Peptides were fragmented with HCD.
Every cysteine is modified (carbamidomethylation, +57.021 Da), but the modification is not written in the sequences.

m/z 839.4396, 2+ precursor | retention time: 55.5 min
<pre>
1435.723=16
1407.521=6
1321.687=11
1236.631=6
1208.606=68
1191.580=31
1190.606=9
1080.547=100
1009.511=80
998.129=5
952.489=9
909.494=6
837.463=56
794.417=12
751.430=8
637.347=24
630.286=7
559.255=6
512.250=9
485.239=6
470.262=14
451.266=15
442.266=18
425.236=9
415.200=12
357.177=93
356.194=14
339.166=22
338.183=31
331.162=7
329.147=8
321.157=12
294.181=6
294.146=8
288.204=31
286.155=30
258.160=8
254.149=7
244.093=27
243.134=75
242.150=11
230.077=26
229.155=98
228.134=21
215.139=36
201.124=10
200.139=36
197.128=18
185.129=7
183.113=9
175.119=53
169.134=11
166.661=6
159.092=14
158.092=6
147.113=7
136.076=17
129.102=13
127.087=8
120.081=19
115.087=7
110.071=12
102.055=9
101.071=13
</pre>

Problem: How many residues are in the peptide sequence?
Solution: Length: 14 residues.

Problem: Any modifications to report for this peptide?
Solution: Modifications to report: none.

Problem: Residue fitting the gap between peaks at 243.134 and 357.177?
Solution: With a residue mass of 114.043, asparagine (N) matches the gap of 114.043.

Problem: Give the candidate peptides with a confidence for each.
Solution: LENLQAGDSIWIYR, 0.99

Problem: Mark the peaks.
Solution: y9 = 1080.547, b3 = 357.177, y8 = 1009.511, b2 = 243.134, y10 = 1208.606, y6 = 837.463, y1 = 175.119, int(NL-CO) = 200.139, a2 = 215.139, y10-NH3 = 1191.580, y2 = 338.183, int(EN) = 244.093, y4 = 637.347, b3-H2O = 339.166, int(NL) = 228.134, a4 = 442.266, imm Y = 136.076, y12 = 1435.723, y3 = 451.266, int(NLQ) = 356.194, imm W = 159.092, b4 = 470.262, imm Q = 101.071, y2-NH3 = 321.157, int(LQ) = 242.150, y11 = 1321.687, int(SI) = 201.124, y10-H2O = 1190.606, int(SI-H2O) = 183.113, imm E = 102.055, y7 = 952.489, int(ENLQ) = 485.239, y1-NH3 = 158.092